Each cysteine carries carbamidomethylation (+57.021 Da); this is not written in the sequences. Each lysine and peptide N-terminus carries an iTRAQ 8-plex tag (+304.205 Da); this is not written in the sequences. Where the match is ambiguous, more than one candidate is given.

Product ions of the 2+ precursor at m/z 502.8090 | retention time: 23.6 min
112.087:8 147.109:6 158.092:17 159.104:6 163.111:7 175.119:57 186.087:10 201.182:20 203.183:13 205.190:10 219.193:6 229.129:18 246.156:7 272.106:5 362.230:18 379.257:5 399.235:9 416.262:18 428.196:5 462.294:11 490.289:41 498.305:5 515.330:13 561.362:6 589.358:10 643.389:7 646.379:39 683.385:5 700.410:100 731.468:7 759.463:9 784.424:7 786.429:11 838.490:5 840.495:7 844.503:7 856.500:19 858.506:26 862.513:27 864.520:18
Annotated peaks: Imm-R-NH3 = 112.09; y1-NH3 = 158.09; y1 = 175.12; y2-NH3 = 229.13; y2 = 246.16; b1 = 362.23; y4-NH3 = 399.24; y4 = 416.26; a2 = 462.29; b2 = 490.29; y5-NH3 = 498.31; y5 = 515.33; a3 = 561.36; b3 = 589.36; y6 = 643.39; b4 = 646.38; a5 = 731.47; b5 = 759.46
Best candidate: GQVGLAR
Match probability: 99%
Chemical formula: C36[13C]7H77N14[15N]O12
Explained intensity: 48%
Bonds covered: 6 of 6
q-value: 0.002
Protein: Uncharacterized protein (LOC102189753, A0A452FKE5)
Location: 731-737
Organism: Capra hircus
Observed mass: 1003.603 Da

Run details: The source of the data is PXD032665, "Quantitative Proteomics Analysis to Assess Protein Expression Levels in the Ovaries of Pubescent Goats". The sample analysed here came from Capra hircus. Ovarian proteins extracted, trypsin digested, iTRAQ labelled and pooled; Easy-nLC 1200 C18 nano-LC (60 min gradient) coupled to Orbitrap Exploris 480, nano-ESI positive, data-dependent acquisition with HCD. Sample details: strain: Anhui white goat; material: ovary; itraq mix: prepubertal and pubertal ovaries. The digestion used trypsin.